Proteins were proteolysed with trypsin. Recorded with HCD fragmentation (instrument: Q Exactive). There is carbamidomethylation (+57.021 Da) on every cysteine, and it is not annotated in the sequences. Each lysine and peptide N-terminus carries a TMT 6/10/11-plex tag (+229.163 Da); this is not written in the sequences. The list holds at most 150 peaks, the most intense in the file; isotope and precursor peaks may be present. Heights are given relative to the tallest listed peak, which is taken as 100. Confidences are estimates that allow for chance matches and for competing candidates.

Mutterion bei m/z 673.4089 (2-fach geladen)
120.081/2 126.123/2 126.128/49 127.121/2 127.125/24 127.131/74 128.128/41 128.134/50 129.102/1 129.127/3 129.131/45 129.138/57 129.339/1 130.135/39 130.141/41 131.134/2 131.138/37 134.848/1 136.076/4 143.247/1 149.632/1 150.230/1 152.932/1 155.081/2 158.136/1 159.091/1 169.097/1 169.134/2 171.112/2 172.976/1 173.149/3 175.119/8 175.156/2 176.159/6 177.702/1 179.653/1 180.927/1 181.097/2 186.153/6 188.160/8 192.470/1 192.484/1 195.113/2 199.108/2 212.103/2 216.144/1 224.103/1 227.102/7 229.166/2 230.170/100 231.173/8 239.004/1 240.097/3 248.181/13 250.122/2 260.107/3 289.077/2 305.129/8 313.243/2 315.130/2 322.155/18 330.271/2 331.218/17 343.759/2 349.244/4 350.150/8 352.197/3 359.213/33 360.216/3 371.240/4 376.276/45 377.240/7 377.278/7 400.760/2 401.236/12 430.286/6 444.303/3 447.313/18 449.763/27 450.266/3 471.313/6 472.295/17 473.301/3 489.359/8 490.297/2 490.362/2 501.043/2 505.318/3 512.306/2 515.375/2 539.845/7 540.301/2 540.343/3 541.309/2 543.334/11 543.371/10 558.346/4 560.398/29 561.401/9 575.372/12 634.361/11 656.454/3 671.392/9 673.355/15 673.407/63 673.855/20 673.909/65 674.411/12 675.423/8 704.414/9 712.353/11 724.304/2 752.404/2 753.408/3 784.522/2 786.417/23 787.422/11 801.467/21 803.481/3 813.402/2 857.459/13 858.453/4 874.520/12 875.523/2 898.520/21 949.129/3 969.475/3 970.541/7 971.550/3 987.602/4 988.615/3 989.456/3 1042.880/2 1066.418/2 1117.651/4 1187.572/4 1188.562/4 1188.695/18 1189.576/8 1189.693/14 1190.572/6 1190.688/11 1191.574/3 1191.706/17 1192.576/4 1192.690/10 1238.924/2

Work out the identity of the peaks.
376.276 (y1 +K), 489.359 (y2 +L), 560.398 (y3 +A), 675.423 (y4 +D), 803.481 (y5 +Q), 874.520 (y6 +A), 987.602 (y7 +I), 359.213 (b1 +E), 472.295 (b2 +I), 543.334 (b3 +A), 671.392 (b4 +Q), 786.417 (b5 +D), 857.459 (b6 +A), 970.541 (b7 +L), 543.371 (y3-NH3), 331.218 (a1), 444.303 (a2), 673.407 (precursor++), 315.130 (internal AQD), 230.170 (cleaved tag), 126.123 (reporter), 126.128 (reporter), 127.121 (reporter), 127.125 (reporter), 127.131 (reporter), 128.128 (reporter), 128.134 (reporter), 129.127 (reporter), 129.131 (reporter), 129.138 (reporter), 130.135 (reporter), 130.141 (reporter), 131.134 (reporter), 131.138 (reporter), 231.173 (cleaved tag isotope), 360.216 (b1 isotope), 377.278 (y1 isotope), 473.301 (b2 isotope), 490.362 (y2 isotope), 561.401 (y3 isotope), 673.909 (precursor++ isotope), 674.411 (precursor++ 2nd isotope), 787.422 (b5 isotope), 875.523 (y6 isotope), 971.550 (b7 isotope)

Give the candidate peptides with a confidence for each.
EIAQDALK (99%)